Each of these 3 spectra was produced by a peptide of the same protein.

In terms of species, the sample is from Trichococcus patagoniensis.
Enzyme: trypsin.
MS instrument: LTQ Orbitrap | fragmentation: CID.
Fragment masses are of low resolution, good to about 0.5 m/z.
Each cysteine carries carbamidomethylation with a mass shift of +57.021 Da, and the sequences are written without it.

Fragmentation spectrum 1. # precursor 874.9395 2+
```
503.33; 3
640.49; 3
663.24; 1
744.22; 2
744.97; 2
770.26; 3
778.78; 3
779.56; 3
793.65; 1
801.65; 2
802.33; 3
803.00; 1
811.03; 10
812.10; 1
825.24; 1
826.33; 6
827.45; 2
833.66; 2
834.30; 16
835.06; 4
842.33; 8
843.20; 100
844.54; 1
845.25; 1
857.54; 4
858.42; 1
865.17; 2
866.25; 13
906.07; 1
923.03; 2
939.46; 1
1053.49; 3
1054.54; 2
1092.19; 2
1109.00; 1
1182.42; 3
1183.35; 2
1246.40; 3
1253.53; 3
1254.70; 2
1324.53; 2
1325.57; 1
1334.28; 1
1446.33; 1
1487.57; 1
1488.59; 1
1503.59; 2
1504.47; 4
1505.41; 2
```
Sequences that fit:
- NM[Oxidation]YAAENIWHSIRK	0.99
What each peak is:
503.33,y4+
640.49,y5+
744.22,y12++
826.33,y6+
827.45,y6+ isotope
1053.49,y8+
1054.54,y8+ isotope
1182.42,y9+
1183.35,y9+ isotope
1246.40,b10+
1253.53,y10+
1254.70,y10+ isotope

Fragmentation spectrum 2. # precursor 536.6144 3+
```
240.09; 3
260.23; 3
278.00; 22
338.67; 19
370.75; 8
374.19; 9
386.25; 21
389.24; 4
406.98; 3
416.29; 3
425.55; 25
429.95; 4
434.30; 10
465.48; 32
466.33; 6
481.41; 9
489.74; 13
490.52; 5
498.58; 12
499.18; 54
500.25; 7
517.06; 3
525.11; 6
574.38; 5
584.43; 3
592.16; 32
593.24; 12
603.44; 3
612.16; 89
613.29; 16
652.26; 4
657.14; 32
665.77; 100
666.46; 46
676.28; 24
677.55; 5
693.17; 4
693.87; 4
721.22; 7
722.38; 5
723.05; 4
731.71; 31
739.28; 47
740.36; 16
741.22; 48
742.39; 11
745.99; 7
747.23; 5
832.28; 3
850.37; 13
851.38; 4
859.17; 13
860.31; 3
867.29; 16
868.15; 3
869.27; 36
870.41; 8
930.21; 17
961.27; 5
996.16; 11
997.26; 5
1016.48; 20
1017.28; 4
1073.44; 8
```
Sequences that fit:
- RNDLIEQFGKEMK	0.99
What each peak is:
278.00,y2+
406.98,y3+
434.30,y7++
489.74,y8-H2O++
498.58,y8++
517.06,y4-H2O+
592.16,y5+
593.24,y5+ isotope
612.16,b5+
613.29,b5+ isotope
665.77,b11++
721.22,y6-H2O+
731.71,b12++
739.28,y6+
740.36,y6+ isotope
741.22,b6+
742.39,b6+ isotope
867.29,y7+
868.15,y7+ isotope
869.27,b7+
870.41,b7+ isotope
1016.48,b8+
1073.44,b9+

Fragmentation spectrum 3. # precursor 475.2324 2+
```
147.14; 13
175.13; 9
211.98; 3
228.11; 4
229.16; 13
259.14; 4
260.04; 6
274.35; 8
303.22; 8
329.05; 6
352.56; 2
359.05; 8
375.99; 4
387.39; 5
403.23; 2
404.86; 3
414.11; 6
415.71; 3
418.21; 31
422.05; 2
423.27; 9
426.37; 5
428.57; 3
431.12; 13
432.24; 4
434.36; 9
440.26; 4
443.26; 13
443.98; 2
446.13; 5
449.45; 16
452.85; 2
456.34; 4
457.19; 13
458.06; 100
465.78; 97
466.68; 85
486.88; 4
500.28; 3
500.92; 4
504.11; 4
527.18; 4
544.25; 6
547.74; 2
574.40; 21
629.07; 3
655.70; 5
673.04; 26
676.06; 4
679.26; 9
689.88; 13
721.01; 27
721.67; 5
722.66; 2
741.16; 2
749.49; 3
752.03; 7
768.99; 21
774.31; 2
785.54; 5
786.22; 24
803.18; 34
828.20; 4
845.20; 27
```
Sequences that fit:
- NNM[Oxidation]QWIK	0.99
What each peak is:
147.14,y1+
211.98,b2-NH3+
229.16,b2+
260.04,y2+
359.05,b3-NH3+
375.99,b3+
418.21,y6++
446.13,y3+
465.78,precursor-H2O++
504.11,b4+
574.40,y4+
673.04,b5-NH3+
786.22,b6-NH3+
803.18,b6+

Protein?
Aldehyde-alcohol dehydrogenase (C8U37_1337, A0A2T5I843).

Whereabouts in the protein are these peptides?
NMYAAENIWHSIRK (81-94), RNDLIEQFGKEMK (389-401), NNMQWIK (459-465).

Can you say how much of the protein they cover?
A total of 34 of 867 residues (4%).